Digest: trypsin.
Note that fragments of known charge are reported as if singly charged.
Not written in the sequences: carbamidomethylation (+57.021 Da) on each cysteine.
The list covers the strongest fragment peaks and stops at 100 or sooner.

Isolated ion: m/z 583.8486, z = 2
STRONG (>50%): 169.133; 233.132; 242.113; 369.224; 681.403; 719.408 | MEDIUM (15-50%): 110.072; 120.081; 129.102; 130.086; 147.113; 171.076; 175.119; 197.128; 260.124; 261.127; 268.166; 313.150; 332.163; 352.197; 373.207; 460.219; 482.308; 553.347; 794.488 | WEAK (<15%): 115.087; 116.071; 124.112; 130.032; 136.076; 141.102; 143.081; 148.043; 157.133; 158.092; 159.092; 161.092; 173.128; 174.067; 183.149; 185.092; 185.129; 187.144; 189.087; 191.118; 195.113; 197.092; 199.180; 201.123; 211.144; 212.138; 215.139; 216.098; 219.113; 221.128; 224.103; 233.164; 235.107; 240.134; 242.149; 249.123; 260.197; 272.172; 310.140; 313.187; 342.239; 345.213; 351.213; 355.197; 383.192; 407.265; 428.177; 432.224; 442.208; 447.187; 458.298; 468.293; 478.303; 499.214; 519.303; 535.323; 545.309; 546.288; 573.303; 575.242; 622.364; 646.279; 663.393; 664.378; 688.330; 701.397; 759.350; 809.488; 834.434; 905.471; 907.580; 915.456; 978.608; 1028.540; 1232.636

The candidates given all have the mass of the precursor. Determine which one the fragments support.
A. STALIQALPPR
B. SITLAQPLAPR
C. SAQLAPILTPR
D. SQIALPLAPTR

Final answer: A, STALIQALPPR. Matched b and y ion counts: 12 for A, 5 for B, 4 for C and 3 for D.

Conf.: 0.99
Fragment annotation:
158.092  y(1)-NH3
161.092  a(2)
171.076  b(2)-H2O
175.119  y(1)
189.087  b(2)
242.113  b(3)-H2O
260.124  b(3)
272.172  y(2)
313.187  internal IQA
345.213  a(4)
351.213  y(3)-H2O
352.197  y(3)-NH3
355.197  b(4)-H2O
369.224  y(3)
373.207  b(4)
482.308  y(4)
553.347  y(5)
664.378  y(6)-NH3
681.403  y(6)
794.488  y(7)
907.580  y(8)
978.608  y(9)